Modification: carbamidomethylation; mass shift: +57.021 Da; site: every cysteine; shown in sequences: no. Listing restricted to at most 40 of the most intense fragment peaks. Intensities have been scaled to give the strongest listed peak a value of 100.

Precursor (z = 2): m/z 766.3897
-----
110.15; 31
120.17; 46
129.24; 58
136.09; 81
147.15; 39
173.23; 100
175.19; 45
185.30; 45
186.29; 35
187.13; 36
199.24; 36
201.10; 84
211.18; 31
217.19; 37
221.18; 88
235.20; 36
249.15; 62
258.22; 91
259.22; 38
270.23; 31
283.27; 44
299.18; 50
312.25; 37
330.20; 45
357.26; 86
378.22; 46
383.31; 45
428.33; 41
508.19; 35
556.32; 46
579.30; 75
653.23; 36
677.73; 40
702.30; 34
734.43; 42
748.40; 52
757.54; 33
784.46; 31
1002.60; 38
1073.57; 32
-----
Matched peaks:
- 147.15: y1
- 357.26: y3
- 428.33: y4
- 556.32: y6
- 784.46: y8
- 1002.60: y10
- 1073.57: y11
- 201.10: b2
- 330.20: b3
- 748.40: b7
- 173.23: a2
- 757.54: prec-H2O 2+
Best match: SIEEAAM[Oxidation]DLGAAPLK
Probability: 0.99
Molecular formula: C65H110N16O24S
Calculated mass: 1530.7600 Da
Precursor mass error: +3.2 ppm
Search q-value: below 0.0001
Residues the ladder does not order: S1-I2, A6-M7, D8-L9, G10-A11, P13-L14

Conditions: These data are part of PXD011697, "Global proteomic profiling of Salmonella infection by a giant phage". Sampled organism(s): Salmonella phage SPN3US. The study asks whether mass spectrometry can characterise the proteome of the giant Salmonella phage SPN3US during liquid infection of Salmonella Typhimurium. Cultures were infected with phage or mock-infected with buffer and sampled at several time points after infection. Whole-cell proteins were separated by SDS-PAGE and each lane was cut into slices for LC-MS/MS. Cleaved with trypsin. Spectra were acquired on Orbitrap Fusion Lumos. MS2 resolution: low (0.5 m/z tolerance).